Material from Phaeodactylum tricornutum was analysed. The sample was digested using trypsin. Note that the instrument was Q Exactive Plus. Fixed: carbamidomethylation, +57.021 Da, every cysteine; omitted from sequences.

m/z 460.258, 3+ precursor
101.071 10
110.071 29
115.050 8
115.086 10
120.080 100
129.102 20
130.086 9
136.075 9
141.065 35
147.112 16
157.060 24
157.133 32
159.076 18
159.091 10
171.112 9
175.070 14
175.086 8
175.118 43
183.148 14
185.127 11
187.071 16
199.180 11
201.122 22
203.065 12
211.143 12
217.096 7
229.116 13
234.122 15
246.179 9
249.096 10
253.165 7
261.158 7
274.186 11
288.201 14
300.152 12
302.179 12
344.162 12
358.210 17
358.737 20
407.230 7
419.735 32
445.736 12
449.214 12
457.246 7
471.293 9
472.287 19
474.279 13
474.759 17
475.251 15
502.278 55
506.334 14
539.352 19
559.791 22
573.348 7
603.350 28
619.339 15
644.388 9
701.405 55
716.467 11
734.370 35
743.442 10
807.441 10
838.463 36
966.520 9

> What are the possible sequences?
ADLLQHGAVWLR
ID confidence: 99%
Also possible: none

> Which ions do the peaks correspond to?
{"y1": 175.118, "y2": 288.201, "y3": 474.279, "y4": 573.348, "y5": 644.388, "y6": 701.405, "y7": 838.463, "y7²⁺": 419.735, "y8": 966.520, "b2": 187.071, "b3": 300.152, "y8-NH3²⁺": 475.251, "a2": 159.076, "immonium Q": 101.071, "immonium H": 110.071, "immonium W": 159.091}